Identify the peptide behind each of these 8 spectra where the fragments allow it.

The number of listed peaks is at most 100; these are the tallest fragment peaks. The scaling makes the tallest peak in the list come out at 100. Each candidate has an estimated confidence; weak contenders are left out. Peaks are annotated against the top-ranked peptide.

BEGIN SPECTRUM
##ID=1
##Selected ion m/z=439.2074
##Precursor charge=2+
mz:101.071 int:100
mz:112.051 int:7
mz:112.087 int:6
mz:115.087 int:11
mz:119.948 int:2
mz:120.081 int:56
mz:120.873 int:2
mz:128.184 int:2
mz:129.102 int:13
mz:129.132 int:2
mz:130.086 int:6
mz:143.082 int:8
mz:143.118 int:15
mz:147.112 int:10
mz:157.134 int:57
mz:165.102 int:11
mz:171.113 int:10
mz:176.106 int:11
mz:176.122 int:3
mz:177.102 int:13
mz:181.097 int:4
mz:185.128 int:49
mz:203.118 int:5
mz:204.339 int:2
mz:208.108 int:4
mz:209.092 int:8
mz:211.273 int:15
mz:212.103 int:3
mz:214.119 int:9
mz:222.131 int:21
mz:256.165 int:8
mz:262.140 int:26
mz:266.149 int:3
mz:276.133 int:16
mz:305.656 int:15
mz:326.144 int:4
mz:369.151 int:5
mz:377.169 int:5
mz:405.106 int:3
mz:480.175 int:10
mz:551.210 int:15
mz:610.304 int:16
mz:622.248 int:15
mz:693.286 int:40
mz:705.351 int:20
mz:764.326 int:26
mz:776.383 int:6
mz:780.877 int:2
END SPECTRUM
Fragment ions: 129.10 y1-18, 130.09 y1-17, 147.11 y1, 157.13 a2, 185.13 b2, 214.12 int. AAA, 256.17 b3, 262.14 y2, 377.17 y3, 405.11 int. ACDD, 480.18 y4, 551.21 y5, 622.25 y6, 693.29 y7, 764.33 y8
Possible sequences:
  IAAAACDDK	0.90

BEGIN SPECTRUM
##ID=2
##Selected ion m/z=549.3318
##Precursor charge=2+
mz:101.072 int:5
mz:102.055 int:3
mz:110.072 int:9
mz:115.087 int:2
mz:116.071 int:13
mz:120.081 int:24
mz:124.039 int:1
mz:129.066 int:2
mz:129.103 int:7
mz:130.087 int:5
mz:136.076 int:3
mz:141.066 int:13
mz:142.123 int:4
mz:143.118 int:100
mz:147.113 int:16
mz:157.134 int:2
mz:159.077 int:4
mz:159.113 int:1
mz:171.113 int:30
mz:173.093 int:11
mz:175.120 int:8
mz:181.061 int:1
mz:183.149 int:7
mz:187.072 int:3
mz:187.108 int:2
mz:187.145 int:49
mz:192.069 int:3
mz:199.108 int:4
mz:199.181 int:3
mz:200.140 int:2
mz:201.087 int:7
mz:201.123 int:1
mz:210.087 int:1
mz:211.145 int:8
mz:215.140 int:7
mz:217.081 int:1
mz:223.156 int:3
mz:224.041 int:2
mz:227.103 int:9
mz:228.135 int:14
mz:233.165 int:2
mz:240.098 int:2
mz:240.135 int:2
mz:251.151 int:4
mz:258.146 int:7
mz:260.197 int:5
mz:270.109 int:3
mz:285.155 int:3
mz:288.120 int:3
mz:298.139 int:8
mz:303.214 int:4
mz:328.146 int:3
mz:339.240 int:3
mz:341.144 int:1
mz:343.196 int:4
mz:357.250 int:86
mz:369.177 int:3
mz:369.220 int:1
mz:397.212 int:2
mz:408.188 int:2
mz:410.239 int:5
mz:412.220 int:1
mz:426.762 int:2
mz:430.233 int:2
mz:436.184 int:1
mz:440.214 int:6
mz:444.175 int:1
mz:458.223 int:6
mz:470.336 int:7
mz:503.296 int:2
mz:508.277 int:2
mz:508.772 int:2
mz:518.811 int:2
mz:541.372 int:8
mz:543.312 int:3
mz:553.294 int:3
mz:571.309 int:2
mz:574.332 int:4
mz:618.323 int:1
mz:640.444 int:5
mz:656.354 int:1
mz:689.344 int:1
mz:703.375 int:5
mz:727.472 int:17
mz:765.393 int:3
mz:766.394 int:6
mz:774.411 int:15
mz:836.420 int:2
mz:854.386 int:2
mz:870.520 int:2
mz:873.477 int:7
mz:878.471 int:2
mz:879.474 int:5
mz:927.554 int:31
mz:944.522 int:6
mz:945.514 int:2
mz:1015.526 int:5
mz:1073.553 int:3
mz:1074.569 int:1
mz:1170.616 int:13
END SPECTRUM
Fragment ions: 129.10 y1-18, 130.09 y1-17, 143.12 a2, 147.11 y1, 159.11 int. SV-28, 171.11 b2, 173.09 int. GE[+14.0157]-28, 183.15 int. IP-28, 187.11 int. SV, 200.14 a3, 201.09 int. GE[+14.0157], 211.15 int. IP, 228.14 b3, 240.14 int. SVA-18, 258.15 int. SVA, 260.20 y2, 270.11 int. GE[+14.0157]S-18, 288.12 int. GE[+14.0157]S, 339.24 y3-18, 357.25 y3, 426.76 y8-18^2, 430.23 a5, 440.21 b5-18, 458.22 b5, 470.34 y4, 541.37 y5, 640.44 y6, 727.47 y7, 927.55 y9
Possible sequences:
  AVGE[+14.0157]SVAIPLK	0.90

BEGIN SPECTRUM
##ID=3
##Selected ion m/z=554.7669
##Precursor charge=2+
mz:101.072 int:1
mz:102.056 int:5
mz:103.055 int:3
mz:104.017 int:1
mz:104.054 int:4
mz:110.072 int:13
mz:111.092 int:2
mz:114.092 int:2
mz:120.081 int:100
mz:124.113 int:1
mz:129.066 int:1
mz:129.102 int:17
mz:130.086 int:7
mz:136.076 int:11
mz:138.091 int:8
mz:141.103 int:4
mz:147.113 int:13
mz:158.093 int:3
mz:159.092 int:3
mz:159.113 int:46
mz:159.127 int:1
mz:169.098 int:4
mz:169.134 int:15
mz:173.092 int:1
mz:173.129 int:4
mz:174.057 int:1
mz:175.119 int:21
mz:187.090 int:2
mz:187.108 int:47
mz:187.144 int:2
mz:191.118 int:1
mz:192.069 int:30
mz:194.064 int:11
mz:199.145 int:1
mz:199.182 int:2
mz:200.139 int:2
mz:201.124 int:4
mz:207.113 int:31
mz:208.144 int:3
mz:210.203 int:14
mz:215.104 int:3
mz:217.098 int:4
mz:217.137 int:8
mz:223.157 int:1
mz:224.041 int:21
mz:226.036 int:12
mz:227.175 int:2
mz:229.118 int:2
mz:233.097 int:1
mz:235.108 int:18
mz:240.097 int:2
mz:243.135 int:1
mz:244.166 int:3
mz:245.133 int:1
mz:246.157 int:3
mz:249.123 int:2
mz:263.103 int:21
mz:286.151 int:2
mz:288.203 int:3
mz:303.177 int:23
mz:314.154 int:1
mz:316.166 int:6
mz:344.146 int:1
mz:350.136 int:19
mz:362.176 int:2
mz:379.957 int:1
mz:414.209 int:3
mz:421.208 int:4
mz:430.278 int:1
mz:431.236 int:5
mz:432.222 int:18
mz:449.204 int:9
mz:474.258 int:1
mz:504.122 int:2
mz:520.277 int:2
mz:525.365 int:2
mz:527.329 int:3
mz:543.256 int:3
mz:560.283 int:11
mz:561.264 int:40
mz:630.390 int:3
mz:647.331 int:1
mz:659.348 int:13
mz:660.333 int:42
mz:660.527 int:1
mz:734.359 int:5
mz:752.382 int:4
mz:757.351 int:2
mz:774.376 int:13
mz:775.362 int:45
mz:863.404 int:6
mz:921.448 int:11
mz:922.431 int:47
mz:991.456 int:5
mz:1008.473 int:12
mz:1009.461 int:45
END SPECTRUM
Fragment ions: 101.07 int. GA-28, 102.06 imm. E, 120.08 imm. F, 129.07 int. GA, 158.09 y1-17, 159.11 a2, 169.10 b2-18, 175.12 y1, 187.11 b2, 201.12 int. VE-28, 207.11 int. SF-28, 215.10 int. DV, 217.10 int. SF-18, 229.12 int. VE, 235.11 int. SF, 246.16 y2, 263.10 int. FD, 286.15 y3-17, 303.18 y3, 316.17 b3-18, 344.15 int. DVE, 350.14 int. SFD, 414.21 y4-18, 421.21 a4, 432.22 y4, 449.20 b4, 543.26 y5-18, 561.26 y5, 660.33 y6, 757.35 y7-18, 775.36 y7, 922.43 y8, 991.46 y9-18, 1009.46 y9
Possible sequences:
  VSFDVEQ[+0.9840]GAR	0.98

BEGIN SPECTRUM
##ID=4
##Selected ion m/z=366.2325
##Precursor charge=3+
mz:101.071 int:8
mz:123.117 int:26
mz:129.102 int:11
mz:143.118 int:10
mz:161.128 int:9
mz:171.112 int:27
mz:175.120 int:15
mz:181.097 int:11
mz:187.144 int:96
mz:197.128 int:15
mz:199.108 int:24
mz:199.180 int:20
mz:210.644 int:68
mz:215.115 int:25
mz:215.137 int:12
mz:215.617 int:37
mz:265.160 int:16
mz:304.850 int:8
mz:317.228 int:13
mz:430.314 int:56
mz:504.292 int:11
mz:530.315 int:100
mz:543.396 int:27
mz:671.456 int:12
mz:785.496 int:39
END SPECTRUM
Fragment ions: 101.07 imm. Q, 129.10 y1-18, 171.11 a2, 181.10 b2-18, 199.11 b2, 317.23 y2, 430.31 y3, 543.40 y4, 671.46 y5, 785.50 y6
Possible sequences:
  PTINQLIR[+14.0157]K	0.85
  PTINQLIRK[+14.0157]	0.05
Too few site-determining ions to place the modification firmly.

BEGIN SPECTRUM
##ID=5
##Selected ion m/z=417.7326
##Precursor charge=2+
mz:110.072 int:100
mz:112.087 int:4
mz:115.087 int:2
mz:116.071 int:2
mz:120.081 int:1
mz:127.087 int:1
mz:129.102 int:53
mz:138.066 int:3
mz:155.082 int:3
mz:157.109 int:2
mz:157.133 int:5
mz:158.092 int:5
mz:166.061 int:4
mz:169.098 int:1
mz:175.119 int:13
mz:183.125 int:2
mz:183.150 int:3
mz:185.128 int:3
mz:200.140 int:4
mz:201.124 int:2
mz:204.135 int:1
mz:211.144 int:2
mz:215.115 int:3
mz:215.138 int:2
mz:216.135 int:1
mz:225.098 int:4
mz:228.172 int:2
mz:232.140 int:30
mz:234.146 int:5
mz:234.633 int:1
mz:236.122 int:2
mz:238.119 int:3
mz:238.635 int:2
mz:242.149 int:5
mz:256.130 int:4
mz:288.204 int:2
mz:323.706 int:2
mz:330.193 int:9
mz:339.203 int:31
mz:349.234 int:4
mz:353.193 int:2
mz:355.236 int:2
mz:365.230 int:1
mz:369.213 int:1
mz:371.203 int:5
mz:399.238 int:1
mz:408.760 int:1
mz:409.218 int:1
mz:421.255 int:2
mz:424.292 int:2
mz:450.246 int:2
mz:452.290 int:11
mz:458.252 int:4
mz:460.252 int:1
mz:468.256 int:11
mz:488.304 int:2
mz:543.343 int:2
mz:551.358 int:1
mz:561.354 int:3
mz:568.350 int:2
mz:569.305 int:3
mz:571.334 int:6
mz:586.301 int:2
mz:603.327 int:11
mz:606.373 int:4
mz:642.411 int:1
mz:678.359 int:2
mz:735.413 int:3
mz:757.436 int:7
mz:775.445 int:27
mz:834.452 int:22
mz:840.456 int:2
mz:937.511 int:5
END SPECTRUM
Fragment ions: 112.09 imm. R-17, 120.08 imm. F, 157.11 y1-18, 158.09 y1-17, 175.12 y1, 215.12 y2-17, 232.14 y2, 409.22 precursor-17^2, 460.25 y4, 488.30 b4, 586.30 b5-17, 603.33 b5, 678.36 y6
Possible sequences:
  RAFLN[+0.9840]GR	0.80
  another sequence or form	0.20

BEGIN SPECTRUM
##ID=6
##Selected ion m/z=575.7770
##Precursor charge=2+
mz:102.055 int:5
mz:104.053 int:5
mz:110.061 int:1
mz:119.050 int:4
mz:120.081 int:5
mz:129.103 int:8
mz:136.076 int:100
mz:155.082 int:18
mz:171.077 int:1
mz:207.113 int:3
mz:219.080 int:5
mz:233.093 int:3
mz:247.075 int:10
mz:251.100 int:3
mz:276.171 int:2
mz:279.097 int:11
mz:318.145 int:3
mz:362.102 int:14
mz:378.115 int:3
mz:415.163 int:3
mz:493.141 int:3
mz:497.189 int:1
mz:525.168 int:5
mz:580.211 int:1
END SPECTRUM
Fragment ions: -
Possible sequences: unknown

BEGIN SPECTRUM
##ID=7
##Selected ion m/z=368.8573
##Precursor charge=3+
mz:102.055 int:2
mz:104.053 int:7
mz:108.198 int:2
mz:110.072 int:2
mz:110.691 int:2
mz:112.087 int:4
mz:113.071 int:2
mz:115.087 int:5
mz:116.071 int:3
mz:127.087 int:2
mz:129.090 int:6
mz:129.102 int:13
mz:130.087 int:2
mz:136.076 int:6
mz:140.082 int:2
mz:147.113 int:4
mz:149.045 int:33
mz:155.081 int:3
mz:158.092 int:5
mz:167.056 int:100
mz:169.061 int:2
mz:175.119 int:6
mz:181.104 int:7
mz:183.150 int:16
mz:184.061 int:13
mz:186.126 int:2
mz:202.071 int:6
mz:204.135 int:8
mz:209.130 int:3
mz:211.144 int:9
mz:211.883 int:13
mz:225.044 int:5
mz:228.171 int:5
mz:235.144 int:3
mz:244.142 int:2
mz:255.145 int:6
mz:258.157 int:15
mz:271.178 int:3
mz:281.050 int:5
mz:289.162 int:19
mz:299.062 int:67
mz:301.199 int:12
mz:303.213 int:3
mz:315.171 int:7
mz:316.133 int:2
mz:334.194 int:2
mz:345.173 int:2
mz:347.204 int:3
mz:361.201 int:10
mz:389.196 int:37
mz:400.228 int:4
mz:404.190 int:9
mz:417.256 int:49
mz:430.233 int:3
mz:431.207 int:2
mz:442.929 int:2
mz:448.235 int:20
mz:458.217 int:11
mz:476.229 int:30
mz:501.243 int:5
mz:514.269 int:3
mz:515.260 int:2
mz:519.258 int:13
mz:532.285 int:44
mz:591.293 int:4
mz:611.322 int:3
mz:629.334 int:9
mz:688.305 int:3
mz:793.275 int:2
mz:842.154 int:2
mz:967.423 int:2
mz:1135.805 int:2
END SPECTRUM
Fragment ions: 104.05 imm. M, 112.09 imm. R-17, 129.10 y1-18, 130.09 y1-17, 147.11 y1, 209.13 y3^2, 258.16 b2, 303.21 y2, 315.17 y5^2, 316.13 int. MSP, 361.20 a3, 389.20 b3, 400.23 y3-17, 417.26 y3, 448.24 a4, 458.22 b4-18, 476.23 b4, 514.27 y4-18, 515.26 y4-17, 532.29 y4, 629.33 y5, 688.31 b6
Possible sequences:
  RTMSPN[+0.9840]NRK	0.99

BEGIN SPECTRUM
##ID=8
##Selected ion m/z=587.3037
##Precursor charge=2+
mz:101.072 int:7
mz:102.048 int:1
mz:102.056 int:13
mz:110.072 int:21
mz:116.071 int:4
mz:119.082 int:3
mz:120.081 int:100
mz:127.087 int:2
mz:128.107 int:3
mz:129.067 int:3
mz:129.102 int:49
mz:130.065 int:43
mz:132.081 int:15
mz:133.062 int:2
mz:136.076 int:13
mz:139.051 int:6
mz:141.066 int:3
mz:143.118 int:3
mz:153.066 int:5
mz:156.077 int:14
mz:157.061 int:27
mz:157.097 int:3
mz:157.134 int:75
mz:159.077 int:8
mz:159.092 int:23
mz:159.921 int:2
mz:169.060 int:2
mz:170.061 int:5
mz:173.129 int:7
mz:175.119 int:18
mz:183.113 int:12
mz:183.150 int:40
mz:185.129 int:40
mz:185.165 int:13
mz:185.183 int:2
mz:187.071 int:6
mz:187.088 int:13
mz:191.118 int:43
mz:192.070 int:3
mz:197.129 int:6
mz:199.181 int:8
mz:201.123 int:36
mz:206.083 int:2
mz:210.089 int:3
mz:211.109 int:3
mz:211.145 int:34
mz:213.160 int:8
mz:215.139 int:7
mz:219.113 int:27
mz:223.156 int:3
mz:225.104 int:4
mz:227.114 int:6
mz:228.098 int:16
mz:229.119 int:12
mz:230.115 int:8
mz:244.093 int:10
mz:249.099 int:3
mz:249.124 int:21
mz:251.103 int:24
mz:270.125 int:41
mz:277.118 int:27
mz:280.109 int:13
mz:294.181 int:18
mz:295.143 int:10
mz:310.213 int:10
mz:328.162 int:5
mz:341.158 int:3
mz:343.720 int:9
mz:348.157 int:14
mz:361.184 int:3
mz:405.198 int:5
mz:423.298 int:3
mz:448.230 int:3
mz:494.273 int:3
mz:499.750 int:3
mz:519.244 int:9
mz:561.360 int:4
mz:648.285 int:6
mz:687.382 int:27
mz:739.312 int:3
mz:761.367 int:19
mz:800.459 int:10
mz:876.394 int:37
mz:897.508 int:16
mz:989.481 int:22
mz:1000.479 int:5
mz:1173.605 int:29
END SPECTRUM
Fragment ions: 102.06 imm. E, 129.10 y1-18, 157.13 a2, 185.13 b2, 405.20 y3, 519.24 y4, 648.29 y5, 761.37 y6, 876.39 y7, 989.48 y8, 1173.61 precursor
Possible sequences:
  ALIDIENE[+14.0157]DK	0.50
  ALIDIENED[+14.0157]K	0.25
  another sequence or form	0.25
Too few site-determining ions to place the modification firmly.

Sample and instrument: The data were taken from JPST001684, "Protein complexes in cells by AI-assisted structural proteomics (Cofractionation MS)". The origin of the sample is Bacillus subtilis subsp. subtilis str. 168. The protease used was trypsin. Which instrument? Q Exactive.